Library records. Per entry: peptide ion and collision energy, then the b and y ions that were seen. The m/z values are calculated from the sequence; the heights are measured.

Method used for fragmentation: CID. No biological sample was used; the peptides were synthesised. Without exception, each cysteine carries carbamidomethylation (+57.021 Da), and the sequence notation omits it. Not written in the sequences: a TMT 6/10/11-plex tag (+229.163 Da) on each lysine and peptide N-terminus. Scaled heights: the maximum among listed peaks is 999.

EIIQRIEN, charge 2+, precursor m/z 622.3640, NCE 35
359.213 : 120 "b1"
375.187 : 30 "y3"
435.274 : 280 "b5²⁺"
443.261 : 80 "y7²⁺"
472.297 : 150 "b2"
491.816 : 160 "b6²⁺"
531.289 : 40 "y4"
556.337 : 999 "b7²⁺"
585.381 : 190 "b3"
659.347 : 40 "y5"
713.440 : 90 "b4"
772.431 : 110 "y6"
869.541 : 40 "b5"
885.515 : 110 "y7"

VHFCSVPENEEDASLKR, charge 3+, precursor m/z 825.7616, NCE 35
329.239 : 207 "b1"
366.750 : 19 "y4²⁺"
387.202 : 38 "b4²⁺"
402.269 : 603 "y5²⁺"
430.718 : 19 "b5²⁺"
459.782 : 151 "y6²⁺"
466.298 : 264 "b2"
480.252 : 38 "b6²⁺"
524.303 : 207 "y7²⁺"
528.779 : 19 "b7²⁺"
532.377 : 94 "y2"
588.825 : 38 "y8²⁺"
613.366 : 189 "b3"
645.461 : 283 "y3"
650.321 : 38 "b9²⁺"
710.367 : 57 "y10²⁺"
714.843 : 75 "b10²⁺"
732.493 : 57 "y4"
758.894 : 679 "y11²⁺"
773.397 : 434 "b4"
779.364 : 38 "b11²⁺"
803.530 : 547 "y5"
808.428 : 245 "y12²⁺"
836.877 : 38 "b12²⁺"
851.944 : 207 "y13²⁺"
860.429 : 94 "b5"
872.396 : 75 "b13²⁺"
918.557 : 75 "y6"
931.959 : 377 "y14²⁺"
959.497 : 339 "b6"
1005.494 : 622 "y15²⁺"
1047.600 : 75 "y7"
1074.023 : 999 "y16²⁺"
1151.083 : 226 "b16²⁺"
1176.642 : 57 "y8"
1185.592 : 94 "b8"
1290.685 : 38 "y9"
1419.728 : 19 "y10"
1428.678 : 57 "b10"
1516.781 : 264 "y11"
1557.720 : 38 "b11"
1672.747 : 189 "b12"

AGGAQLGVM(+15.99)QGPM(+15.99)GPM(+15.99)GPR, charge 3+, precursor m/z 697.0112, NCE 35
272.172 : 92 "y2"
301.207 : 26 "b1"
329.193 : 316 "y3"
358.229 : 13 "b2"
389.173 : 13 "y7²⁺"
415.250 : 13 "b3"
437.699 : 776 "y8²⁺"
466.210 : 789 "y9²⁺"
476.229 : 39 "y4"
486.287 : 105 "b4"
530.239 : 473 "y10²⁺"
573.281 : 395 "y5"
603.757 : 999 "y11²⁺"
614.346 : 408 "b5"
630.303 : 749 "y6"
653.291 : 355 "y12²⁺"
681.802 : 776 "y13²⁺"
727.430 : 552 "b6"
738.344 : 171 "y14²⁺"
777.338 : 66 "y7"
784.451 : 473 "b7"
802.373 : 53 "y15²⁺"
837.892 : 13 "y16²⁺"
866.402 : 39 "y17²⁺"
874.391 : 763 "y8"
883.520 : 947 "b8"
894.913 : 26 "y18²⁺"
931.412 : 973 "y9"
1030.555 : 329 "b9"
1059.471 : 342 "y10"
1158.614 : 289 "b10"
1206.506 : 158 "y11"
1215.635 : 276 "b11"
1459.724 : 26 "b13"

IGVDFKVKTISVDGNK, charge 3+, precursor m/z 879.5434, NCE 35
343.254 : 50 "b1"
376.276 : 110 "y1"
400.276 : 40 "b2"
490.319 : 20 "y2"
499.344 : 50 "b3"
547.340 : 460 "y3"
559.852 : 40 "b6²⁺"
609.387 : 30 "b7²⁺"
614.371 : 300 "b4"
662.367 : 100 "y4"
710.432 : 80 "y9²⁺"
759.966 : 90 "y10²⁺"
761.440 : 70 "b5"
788.016 : 210 "b8²⁺"
838.539 : 120 "b9²⁺"
848.468 : 310 "y6"
895.081 : 80 "b10²⁺"
938.595 : 150 "y11²⁺"
961.552 : 90 "y7"
988.132 : 50 "b12²⁺"
1012.130 : 599 "y12²⁺"
1045.645 : 999 "b13²⁺"
1062.599 : 110 "y8"
1069.643 : 110 "y13²⁺"
1074.156 : 30 "b14²⁺"
1118.697 : 70 "b6"
1131.177 : 70 "b15²⁺"
1147.688 : 270 "y15²⁺"
1217.766 : 40 "b7"
1419.857 : 30 "y9"
1518.926 : 20 "y10"

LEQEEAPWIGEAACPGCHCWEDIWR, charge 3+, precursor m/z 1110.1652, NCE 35
359.680 : 77 "y5²⁺"
361.198 : 51 "y2"
472.297 : 102 "b2"
474.282 : 179 "y3"
532.735 : 26 "y7²⁺"
589.309 : 128 "y4"
600.355 : 51 "b3"
601.264 : 51 "y8²⁺"
681.279 : 77 "y9²⁺"
709.790 : 77 "y10²⁺"
718.352 : 102 "y5"
729.398 : 128 "b4"
758.316 : 717 "y11²⁺"
838.332 : 179 "y12²⁺"
858.441 : 435 "b5"
873.850 : 128 "y13²⁺"
904.431 : 256 "y6"
909.369 : 307 "y14²⁺"
929.478 : 999 "b6"
973.890 : 128 "y15²⁺"
1002.401 : 230 "y16²⁺"
1026.531 : 128 "b7"
1058.943 : 154 "y17²⁺"
1064.462 : 282 "y7"
1133.017 : 26 "b18²⁺"
1200.509 : 230 "y19²⁺"
1201.521 : 230 "y8"
1212.610 : 359 "b8"
1236.028 : 51 "y20²⁺"
1300.549 : 51 "y21²⁺"
1325.694 : 359 "b9"
1361.551 : 51 "y9"
1365.070 : 77 "y22²⁺"
1370.593 : 154 "b21²⁺"
1382.715 : 77 "b10"
1418.573 : 102 "y10"
1428.107 : 359 "b22²⁺"
1429.099 : 77 "y23²⁺"
1484.649 : 128 "b23²⁺"
1493.621 : 77 "y24²⁺"
1511.758 : 128 "b11"
1515.626 : 615 "y11"
1577.688 : 102 "b24²⁺"
1582.795 : 128 "b12"
1653.832 : 102 "b13"
1675.656 : 128 "y12"
1746.693 : 77 "y13"
1813.863 : 102 "b14"
1817.730 : 26 "y14"

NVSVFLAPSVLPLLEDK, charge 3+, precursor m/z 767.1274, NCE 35
344.213 : 28 "b1"
376.276 : 166 "y1"
472.287 : 264 "y6²⁺"
491.303 : 180 "y2"
530.314 : 28 "b3"
578.363 : 69 "y8²⁺"
620.345 : 319 "y3"
621.879 : 180 "y9²⁺"
629.382 : 97 "b4"
670.405 : 555 "y10²⁺"
705.924 : 97 "y11²⁺"
733.429 : 333 "y4"
776.450 : 69 "b5"
846.513 : 97 "y5"
889.534 : 153 "b6"
929.050 : 14 "y15²⁺"
943.566 : 999 "y6"
960.572 : 500 "b7"
978.585 : 55 "y16²⁺"
1056.650 : 222 "y7"
1057.624 : 111 "b8"
1155.719 : 55 "y8"
1242.751 : 42 "y9"
1243.725 : 83 "b10"
1339.803 : 111 "y10"
1356.809 : 208 "b11"

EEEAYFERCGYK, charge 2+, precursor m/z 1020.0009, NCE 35
359.213 : 130 "b1"
376.276 : 230 "y1"
488.255 : 240 "b2"
539.339 : 60 "y2"
596.361 : 180 "y3"
617.298 : 360 "b3"
642.309 : 30 "b8²⁺"
676.337 : 50 "y8²⁺"
688.335 : 280 "b4"
711.856 : 549 "y9²⁺"
722.324 : 20 "b9²⁺"
750.835 : 40 "b10²⁺"
756.391 : 290 "y4"
776.377 : 410 "y10²⁺"
832.367 : 320 "b11²⁺"
840.898 : 999 "y11²⁺"
851.398 : 320 "b5"
912.492 : 769 "y5"
998.467 : 170 "b6"
1041.535 : 170 "y6"
1127.509 : 619 "b7"
1188.603 : 260 "y7"
1283.611 : 190 "b8"
1351.667 : 250 "y8"
1422.704 : 450 "y9"
1443.641 : 40 "b9"
1500.663 : 50 "b10"
1551.746 : 200 "y10"
1663.726 : 240 "b11"
1680.789 : 250 "y11"

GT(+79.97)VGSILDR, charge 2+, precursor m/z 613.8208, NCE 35
175.119 : 60 "y1"
287.192 : 40 "b1"
290.146 : 30 "y2"
403.230 : 60 "y3"
468.206 : 300 "b2"
470.729 : 120 "y8²⁺"
516.314 : 140 "y4"
567.274 : 190 "b3"
603.346 : 110 "y5"
624.296 : 50 "b4"
660.367 : 280 "y6"
711.328 : 20 "b5"
759.436 : 999 "y7"
824.412 : 50 "b6"
937.496 : 70 "b7"
940.450 : 20 "y8"
1052.523 : 300 "b8"

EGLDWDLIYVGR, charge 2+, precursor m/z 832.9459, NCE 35
331.209 : 70 "y3"
359.213 : 100 "b1"
360.724 : 10 "y6²⁺"
416.234 : 80 "b2"
494.272 : 90 "y4"
529.318 : 130 "b3"
607.356 : 60 "y5"
625.332 : 40 "y10²⁺"
644.345 : 999 "b4"
720.440 : 989 "y6"
945.452 : 859 "b6"
1021.547 : 959 "y8"
1058.536 : 260 "b7"
1136.573 : 150 "y9"
1171.620 : 240 "b8"
1249.658 : 30 "y10"
1306.679 : 230 "y11"
1334.683 : 100 "b9"
1433.751 : 50 "b10"
1490.773 : 70 "b11"